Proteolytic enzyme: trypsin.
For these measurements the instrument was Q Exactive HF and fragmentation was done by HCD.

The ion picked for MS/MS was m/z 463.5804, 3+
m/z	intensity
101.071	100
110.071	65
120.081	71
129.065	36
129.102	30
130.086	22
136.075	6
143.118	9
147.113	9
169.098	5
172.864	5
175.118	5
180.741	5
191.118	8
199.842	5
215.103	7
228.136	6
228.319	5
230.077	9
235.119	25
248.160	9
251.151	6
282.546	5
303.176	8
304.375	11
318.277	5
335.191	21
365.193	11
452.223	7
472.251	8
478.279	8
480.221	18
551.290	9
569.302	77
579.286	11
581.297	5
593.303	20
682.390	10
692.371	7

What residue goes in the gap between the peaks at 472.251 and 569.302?
The gap equals 97.051 and corresponds to proline (P), which has a residue mass of 97.053.

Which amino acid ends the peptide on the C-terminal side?
Lysine, written K.

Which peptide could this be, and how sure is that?
GAVDGGLHIPHSTK
How sure: 99%

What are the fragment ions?
| m/z | ion |
|---|---|
| 101.071 | a(2) |
| 569.302 | y(5) |
| 110.071 | H immonium |
| 129.065 | b(2) |
| 129.102 | y(1)-H2O |
| 235.119 | int(PH) |
| 130.086 | y(1)-NH3 |
| 335.191 | y(3) |
| 365.193 | int(GGLH) |
| 682.390 | y(6) |
| 147.113 | y(1) |
| 551.290 | y(5)-H2O |
| 248.160 | y(2) |
| 230.077 | int(DGG) |
| 472.251 | y(4) |
| 215.103 | int(VD) |
| 251.151 | int(LH) |
| 228.136 | b(3) |
| 581.297 | y(11)^2+ |

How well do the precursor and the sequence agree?
The error is -1.0 ppm, given a calculated m/z of 463.5809.

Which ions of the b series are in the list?
b2 and b3.